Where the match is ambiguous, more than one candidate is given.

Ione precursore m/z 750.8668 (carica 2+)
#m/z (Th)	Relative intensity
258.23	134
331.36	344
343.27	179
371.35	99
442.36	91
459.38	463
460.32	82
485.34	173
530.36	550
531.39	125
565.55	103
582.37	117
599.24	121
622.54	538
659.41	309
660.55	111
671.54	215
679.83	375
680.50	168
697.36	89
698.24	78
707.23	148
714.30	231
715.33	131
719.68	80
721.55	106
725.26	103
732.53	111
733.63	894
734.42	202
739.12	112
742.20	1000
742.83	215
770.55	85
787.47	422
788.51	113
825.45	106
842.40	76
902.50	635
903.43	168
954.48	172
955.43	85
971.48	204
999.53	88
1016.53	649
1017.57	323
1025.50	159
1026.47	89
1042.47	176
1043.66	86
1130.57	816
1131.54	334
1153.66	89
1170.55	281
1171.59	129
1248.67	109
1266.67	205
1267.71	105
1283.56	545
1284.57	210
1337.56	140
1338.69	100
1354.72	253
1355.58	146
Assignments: y3 +IAK at 331.36, y4 +Q at 459.38, y5 +A at 530.36, y6 +E at 659.41, y7 +Q at 787.47, y8 +D at 902.50, y9 +N at 1016.53, y10 +N at 1130.57, y11++ +L at 622.54, y12++ +D at 679.83, b3 +AAD at 258.23, b4 +L at 371.35, b5 +N at 485.34, b6 +N at 599.24, b7 +D at 714.30, b8 +Q at 842.40, b9 +E at 971.48, b10 +A at 1042.47, b11 +Q at 1170.55, b12 +I at 1283.56, b13 +A at 1354.72, y9-NH3 at 999.53, b6-NH3 at 582.37, b7-NH3 at 697.36, b8-NH3 at 825.45, b9-NH3 at 954.48, b10-NH3 at 1025.50, b12-NH3 at 1266.67, b13-NH3 at 1337.56, a4 at 343.27, p-H2O++ at 742.20, y4 isotope at 460.32, y5 isotope at 531.39, y6 isotope at 660.55, b7 isotope at 715.33, y7 isotope at 788.51, y8 isotope at 903.43, b9-NH3 isotope at 955.43, y9 isotope at 1017.57, b10-NH3 isotope at 1026.47, b10 isotope at 1043.66, y10 isotope at 1131.54, b11 isotope at 1171.59, b12-NH3 isotope at 1267.71, b12 isotope at 1284.57, b13-NH3 isotope at 1338.69, b13 isotope at 1355.58
Rank 1: AADLNNDQEAQIAK
Estimated confidence: 0.99
Runners-up: none in contention
Theoretical neutral mass: 1499.7216 Da
Bond coverage: 12 of 13
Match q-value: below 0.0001
Observed mass: 1499.719 Da
Order not fixed by the main ion series: none

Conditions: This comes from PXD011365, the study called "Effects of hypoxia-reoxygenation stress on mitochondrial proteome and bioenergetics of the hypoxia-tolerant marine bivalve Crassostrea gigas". The material is from Magallana gigas. Sample details: material: gill mitochondria; extract: phosphoprotein-enriched mitochondrial proteins. The protease here was trypsin. Expect fragment mass errors of up to 0.5 m/z.